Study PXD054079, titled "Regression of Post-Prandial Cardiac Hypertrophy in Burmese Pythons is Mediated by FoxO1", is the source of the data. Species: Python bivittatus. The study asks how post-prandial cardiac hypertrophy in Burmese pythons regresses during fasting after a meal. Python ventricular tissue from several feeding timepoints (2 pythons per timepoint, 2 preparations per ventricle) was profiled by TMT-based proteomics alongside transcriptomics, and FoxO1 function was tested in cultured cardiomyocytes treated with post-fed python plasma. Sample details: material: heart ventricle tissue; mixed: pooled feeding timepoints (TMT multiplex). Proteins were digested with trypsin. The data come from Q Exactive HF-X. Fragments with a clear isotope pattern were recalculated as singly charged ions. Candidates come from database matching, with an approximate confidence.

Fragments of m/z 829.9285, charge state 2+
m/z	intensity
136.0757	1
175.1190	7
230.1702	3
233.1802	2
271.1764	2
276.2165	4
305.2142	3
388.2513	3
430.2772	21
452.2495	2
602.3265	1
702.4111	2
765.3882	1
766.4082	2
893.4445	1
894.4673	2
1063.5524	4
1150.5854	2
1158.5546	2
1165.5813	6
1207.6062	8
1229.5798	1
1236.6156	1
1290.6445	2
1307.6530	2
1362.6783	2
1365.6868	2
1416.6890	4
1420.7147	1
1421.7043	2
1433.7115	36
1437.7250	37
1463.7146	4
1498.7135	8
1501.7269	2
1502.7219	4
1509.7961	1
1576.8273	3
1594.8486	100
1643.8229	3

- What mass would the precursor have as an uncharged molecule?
  The calculation (m/z − 1.00728) × 2 returns 1657.842 Da.

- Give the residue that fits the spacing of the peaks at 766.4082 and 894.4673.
  The spacing of 128.0591 matches glutamine (Q), whose residue mass is 128.0586.

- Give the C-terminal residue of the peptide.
  Arginine (R)

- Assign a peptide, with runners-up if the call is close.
  (tmtpro)-M(ox)GSGIQYGDAALR
Conf.: 0.99

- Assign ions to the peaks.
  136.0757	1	imm. Y
175.1190	7	y1
230.1702	3	unknown
233.1802	2	unknown
271.1764	2	y2-NH3
276.2165	4	unknown
305.2142	3	cleaved tag
388.2513	3	unknown
430.2772	21	y4
452.2495	2	b1
602.3265	1	y6
702.4111	2	b5-CH4SO
765.3882	1	y7
766.4082	2	b5
893.4445	1	y8
894.4673	2	b6
1063.5524	4	y10
1150.5854	2	y11
1158.5546	2	unknown
1165.5813	6	b9-CH4SO
1207.6062	8	y12
1229.5798	1	b9
1236.6156	1	b10-CH4SO
1290.6445	2	unknown
1307.6530	2	b11-CH4SO
1362.6783	2	unknown
1365.6868	2	unknown
1416.6890	4	unknown
1420.7147	1	unknown
1421.7043	2	unknown
1433.7115	36	unknown
1437.7250	37	unknown
1463.7146	4	unknown
1498.7135	8	unknown
1501.7269	2	unknown
1502.7219	4	unknown
1509.7961	1	unknown
1576.8273	3	unknown
1594.8486	100	unknown
1643.8229	3	unknown

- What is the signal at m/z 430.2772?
  It is y4 at m/z 430.2772: the last 4 residues (AALR), charge 1+.

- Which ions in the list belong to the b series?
  b1, b5, b6 and b9.

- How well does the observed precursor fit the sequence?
  m/z calculated: 829.9282. Resulting error: +0.4 ppm.

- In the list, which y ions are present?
  y1, y4, y6, y7, y8, y10, y11 and y12.